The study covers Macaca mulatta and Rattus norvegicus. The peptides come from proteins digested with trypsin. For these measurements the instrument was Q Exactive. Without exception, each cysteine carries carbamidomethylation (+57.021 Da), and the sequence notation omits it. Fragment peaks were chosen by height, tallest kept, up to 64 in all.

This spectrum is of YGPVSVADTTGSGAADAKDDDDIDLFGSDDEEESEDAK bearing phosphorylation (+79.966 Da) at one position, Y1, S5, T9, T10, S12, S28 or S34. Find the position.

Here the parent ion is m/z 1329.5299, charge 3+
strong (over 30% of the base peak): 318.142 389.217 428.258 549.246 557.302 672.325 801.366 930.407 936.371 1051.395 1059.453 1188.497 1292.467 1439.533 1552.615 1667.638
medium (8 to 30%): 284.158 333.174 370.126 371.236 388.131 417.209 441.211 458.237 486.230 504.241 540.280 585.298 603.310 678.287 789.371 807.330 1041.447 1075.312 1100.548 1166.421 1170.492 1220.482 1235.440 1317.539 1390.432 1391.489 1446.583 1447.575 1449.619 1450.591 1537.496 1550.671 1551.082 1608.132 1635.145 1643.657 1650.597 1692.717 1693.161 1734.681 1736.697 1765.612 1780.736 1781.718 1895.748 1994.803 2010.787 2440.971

Agreement with y5 at 549.246, y8 at 936.371 and y9 at 1051.395 is found for S28 but not for S34. Placement on S28 fits y12 at 1390.432, y13 at 1537.496 and y14 at 1650.597; placement on S12 does not. Evidence: y12 at 1390.432, y13 at 1537.496 and y14 at 1650.597. Fits S28. Does not fit T10. S28 is the modified position, so the peptide reads YGPVSVADTTGSGAADAKDDDDIDLFGS(+79.97)DDEEESEDAK.

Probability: 90%
Fragment annotation: PVS internal = 284.16, b3 = 318.14, y3 = 333.17, EEE internal = 388.13, a4 = 389.22, b4 = 417.21, b5-H2O = 486.23, b5 = 504.24, y5 = 549.25, b6-H2O = 585.30, b6 = 603.31, y6 = 678.29, b8 = 789.37, y7 = 807.33, y8 = 936.37, y9 = 1051.40, y10 = 1166.42, y22-H3PO4(2+) = 1220.48, y11-H3PO4 = 1235.44, y12-H3PO4 = 1292.47, y12 = 1390.43, y13-H3PO4 = 1439.53, y13 = 1537.50, y14-H3PO4 = 1552.62, y31-H3PO4(2+) = 1608.13, y32-H3PO4(2+) = 1643.66, y14 = 1650.60, y15-H3PO4 = 1667.64, y34-H3PO4(2+) = 1736.70, y15 = 1765.61, y16-H3PO4 = 1780.74, y17-H3PO4 = 1895.75, y18-H3PO4 = 2010.79